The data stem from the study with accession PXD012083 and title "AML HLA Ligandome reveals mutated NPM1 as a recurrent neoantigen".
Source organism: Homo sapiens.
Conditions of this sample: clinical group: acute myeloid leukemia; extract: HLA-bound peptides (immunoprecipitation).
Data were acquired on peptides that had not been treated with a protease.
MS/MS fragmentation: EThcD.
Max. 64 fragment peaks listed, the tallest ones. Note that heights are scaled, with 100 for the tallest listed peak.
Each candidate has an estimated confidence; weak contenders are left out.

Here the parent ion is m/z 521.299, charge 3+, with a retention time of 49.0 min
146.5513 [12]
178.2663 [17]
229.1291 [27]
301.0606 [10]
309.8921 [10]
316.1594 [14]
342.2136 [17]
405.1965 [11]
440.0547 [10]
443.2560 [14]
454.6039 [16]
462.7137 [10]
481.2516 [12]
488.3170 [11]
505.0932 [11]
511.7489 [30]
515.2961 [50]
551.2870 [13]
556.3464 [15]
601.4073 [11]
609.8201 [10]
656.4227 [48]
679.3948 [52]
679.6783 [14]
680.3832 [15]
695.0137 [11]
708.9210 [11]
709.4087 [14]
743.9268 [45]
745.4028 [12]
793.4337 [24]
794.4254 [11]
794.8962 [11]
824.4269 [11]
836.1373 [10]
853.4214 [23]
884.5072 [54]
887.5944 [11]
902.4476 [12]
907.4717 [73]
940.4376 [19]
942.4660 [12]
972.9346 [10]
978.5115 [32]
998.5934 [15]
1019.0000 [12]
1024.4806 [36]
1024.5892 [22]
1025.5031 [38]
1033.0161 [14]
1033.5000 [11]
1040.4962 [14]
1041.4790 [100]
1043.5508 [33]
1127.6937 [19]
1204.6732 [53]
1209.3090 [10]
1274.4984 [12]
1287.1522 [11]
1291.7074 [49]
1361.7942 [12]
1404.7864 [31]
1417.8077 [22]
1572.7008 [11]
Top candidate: EAPHVKNNAIISLR
Confidence: near certain
Modifications: none
Chemical formula: C68H116N22O20
Theoretical neutral mass: 1560.8736 Da
Protein: Zinc transporter ZIP10 (SLC39A10, Q9ULF5)
Location: 312-325
Taxon: Homo sapiens
Precursor neutral mass: 1560.875 Da
Ions assigned: 907.4717: c8 | 884.5072: z8 | 1204.6732: c11 | 679.3948: c6 | 515.2961: parent-H2O+++ | 1291.7074: c12 | 656.4227: z6 | 978.5115: c9 | 1404.7864: c13 | 793.4337: c7 | 1127.6937: y10 | 342.2136: int VKN | 454.6039: y12+++ | 556.3464: z10++ | 551.2870: c5 | 481.2516: b9++ | 1361.7942: y12 | 708.9210: z13++ | 488.3170: y4 | 601.4073: y5